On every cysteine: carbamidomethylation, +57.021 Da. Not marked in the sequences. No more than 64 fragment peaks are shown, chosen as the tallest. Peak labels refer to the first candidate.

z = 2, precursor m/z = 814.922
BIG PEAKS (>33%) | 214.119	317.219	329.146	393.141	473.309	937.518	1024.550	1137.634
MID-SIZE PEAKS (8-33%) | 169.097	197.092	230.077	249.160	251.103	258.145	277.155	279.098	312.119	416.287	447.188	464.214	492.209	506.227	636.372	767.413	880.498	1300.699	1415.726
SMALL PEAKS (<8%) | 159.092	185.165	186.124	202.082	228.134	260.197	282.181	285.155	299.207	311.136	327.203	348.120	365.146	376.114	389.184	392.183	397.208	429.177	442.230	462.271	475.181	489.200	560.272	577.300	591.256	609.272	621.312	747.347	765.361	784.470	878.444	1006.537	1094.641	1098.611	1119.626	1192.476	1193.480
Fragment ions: 186.12 (a2); 197.09 (b2-NH3); 202.08 (ND-CO internal); 214.12 (b2); 230.08 (ND internal); 249.16 (YL-CO internal); 251.10 (DY-CO internal); 258.15 (LSG internal); 260.20 (y2); 277.16 (YL internal); 279.10 (DY internal); 299.21 (y3-H2O); 311.14 (b3-H2O); 312.12 (b3-NH3); 317.22 (y3); 327.20 (GVGI internal); 329.15 (b3); 389.18 (SGLM internal); 392.18 (DYL internal); 393.14 (NDY internal); 416.29 (y4); 464.21 (a4); 473.31 (y5); 475.18 (b4-NH3); 492.21 (b4); 506.23 (NDYL internal); 636.37 (y6); 767.41 (y7); 880.50 (y8); 937.52 (y9); 1006.54 (y10-H2O); 1024.55 (y10); 1119.63 (y11-H2O); 1137.63 (y11); 1300.70 (y12); 1415.73 (y13)
Putative peptide: VNDYLSGLMYGVGIK
Confidence in the match: very high
Lower-ranked matches: none
Theoretical neutral mass: 1627.8280 Da
Backbone bonds with an ion: 12 of 14
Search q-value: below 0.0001
Organism: Ruegeria pomeroyi

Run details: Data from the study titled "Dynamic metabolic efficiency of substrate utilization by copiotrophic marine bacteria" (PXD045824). Species listed for the study: Alteromonas macleodii and Ruegeria pomeroyi DSS-3. The proteins underwent trypsin digestion. The mass spectrometer was Orbitrap Fusion.